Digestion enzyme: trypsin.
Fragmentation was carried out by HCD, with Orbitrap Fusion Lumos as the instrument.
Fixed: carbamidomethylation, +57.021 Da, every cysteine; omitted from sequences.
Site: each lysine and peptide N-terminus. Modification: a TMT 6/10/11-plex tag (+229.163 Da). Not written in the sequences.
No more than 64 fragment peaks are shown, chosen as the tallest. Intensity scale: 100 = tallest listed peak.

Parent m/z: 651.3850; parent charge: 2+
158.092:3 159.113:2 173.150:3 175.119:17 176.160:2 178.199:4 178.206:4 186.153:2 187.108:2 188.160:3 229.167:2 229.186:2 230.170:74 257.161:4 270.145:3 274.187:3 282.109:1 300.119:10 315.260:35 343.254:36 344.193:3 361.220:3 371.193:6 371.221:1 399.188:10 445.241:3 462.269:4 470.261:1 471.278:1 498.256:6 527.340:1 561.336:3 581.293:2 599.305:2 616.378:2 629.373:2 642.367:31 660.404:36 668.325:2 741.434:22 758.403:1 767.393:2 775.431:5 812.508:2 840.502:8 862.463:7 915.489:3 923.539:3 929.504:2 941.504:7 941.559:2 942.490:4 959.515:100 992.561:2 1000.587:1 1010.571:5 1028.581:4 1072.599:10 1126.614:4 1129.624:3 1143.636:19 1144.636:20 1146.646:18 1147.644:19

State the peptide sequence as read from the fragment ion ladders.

The precursor has m/z 651.3850 and charge 2+, which gives a neutral mass of 1300.755 Da.

y ions, from the C-terminus, starting at water plus a proton (19.018):
y1 175.119: +156.101 = R
y2 274.187: +99.068 = V
y3 361.220: +87.033 = S
y4 462.269: +101.049 = T
y5 561.336: +99.067 = V
y6 660.404: +99.068 = V
y7 775.431: +115.027 = D
y8 862.463: +87.032 = S
y9 959.515: +97.052 = P
Delta (MH+ - last y): 342.25 = L/I with the terminal +229.16

With a proton (1.007) as the starting point, the b ladder from the N-terminus reads:
b1 343.254: +342.247 = L/I with the terminal +229.16
b3 527.340: +184.086 = a gap (could be P + S, in either order)
b4 642.367: +115.027 = D
b5 741.434: +99.067 = V
b6 840.502: +99.068 = V
b7 941.559: +101.057 = T
b8 1028.581: +87.022 = S
Whole peptide (MH+, less water) minus the last b ion: 255.17 = a gap (could be R + V, in either order)

Matched to LPSDVVTSVR, 1300.755 Da calc. The mass differences alone cannot distinguish L from I.

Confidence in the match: 99%
Assignments: y9 959.515, tag ion 230.170, b1 343.254, y6 660.404, a1 315.260, b4 642.367, b5 741.434, y1 175.119, internal PSDV 399.188, internal PSD 300.119, b6 840.502, y8 862.463, y9-H2O 941.504, internal PSDVV 498.256, b8-H2O 1010.571, y7 775.431, y4 462.269, y2-NH3 257.161, b8 1028.581, y9-NH3 942.490, y1-NH3 158.092, y5 561.336, y4-NH3 445.241, b7-H2O 923.539, y3 361.220, y2 274.187, y3-NH3 344.193, internal PSDVVT 599.305, b7 941.559, a6 812.508, internal SV-CO 159.113, internal SV 187.108, internal PSD-H2O 282.109, a8 1000.587, b3 527.340, y7-NH3 758.403